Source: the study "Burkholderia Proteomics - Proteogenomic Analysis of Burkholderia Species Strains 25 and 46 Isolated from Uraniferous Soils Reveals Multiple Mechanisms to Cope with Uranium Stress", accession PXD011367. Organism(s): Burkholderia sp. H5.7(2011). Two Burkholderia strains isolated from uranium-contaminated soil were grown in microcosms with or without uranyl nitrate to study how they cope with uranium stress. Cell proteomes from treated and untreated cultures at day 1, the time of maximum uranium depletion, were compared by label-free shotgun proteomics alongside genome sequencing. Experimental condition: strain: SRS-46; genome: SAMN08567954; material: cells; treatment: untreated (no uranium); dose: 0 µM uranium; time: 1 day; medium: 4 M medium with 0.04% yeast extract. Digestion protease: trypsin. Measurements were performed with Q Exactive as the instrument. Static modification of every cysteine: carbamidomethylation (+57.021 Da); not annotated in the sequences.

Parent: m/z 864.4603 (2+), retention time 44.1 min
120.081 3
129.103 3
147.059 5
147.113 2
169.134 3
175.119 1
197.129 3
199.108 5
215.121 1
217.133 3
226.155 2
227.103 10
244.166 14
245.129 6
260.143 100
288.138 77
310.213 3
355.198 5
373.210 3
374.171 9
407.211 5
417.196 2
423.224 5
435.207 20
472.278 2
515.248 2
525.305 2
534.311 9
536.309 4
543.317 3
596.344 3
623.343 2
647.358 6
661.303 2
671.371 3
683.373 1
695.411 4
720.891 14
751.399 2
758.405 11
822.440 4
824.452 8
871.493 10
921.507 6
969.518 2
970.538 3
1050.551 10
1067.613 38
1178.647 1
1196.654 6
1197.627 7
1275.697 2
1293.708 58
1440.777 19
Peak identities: [(147.113, "y_1+"), (244.166, "y_2+"), (373.210, "y_3+"), (472.278, "y_4+"), (543.317, "y_5+"), (671.371, "y_6+"), (758.405, "y_7+"), (871.493, "y_8+"), (1067.613, "y_10+"), (534.311, "y_10++"), (1196.654, "y_11+"), (1293.708, "y_12+"), (647.358, "y_12++"), (1440.777, "y_13+"), (720.891, "y_13++"), (288.138, "b_2+"), (435.207, "b_3+"), (661.303, "b_5+"), (129.103, "y_1-H2O+"), (226.155, "y_2-H2O+"), (355.198, "y_3-H2O+"), (525.305, "y_5-H2O+"), (1178.647, "y_11-H2O+"), (1275.697, "y_12-H2O+"), (417.196, "b_3-H2O+"), (147.059, "a_1+"), (260.143, "a_2+"), (407.211, "a_3+"), (169.134, "internal PV-CO"), (197.129, "internal PV"), (199.108, "internal PE-CO"), (217.133, "internal FP-CO"), (227.103, "internal PE"), (245.129, "internal FP"), (310.213, "internal PVI"), (374.171, "internal FPE"), (423.224, "internal PEPV"), (536.309, "internal PEPVI"), (596.344, "internal PVISQA"), (623.343, "internal PEPVIS"), (120.081, "immonium F")]
Call: [+43.0058]-MIFPEPVISQAVEPK
Confidence: 0.70
Runners-up: anything else (prob. 0.30)
Neutral mass: 1726.906 Da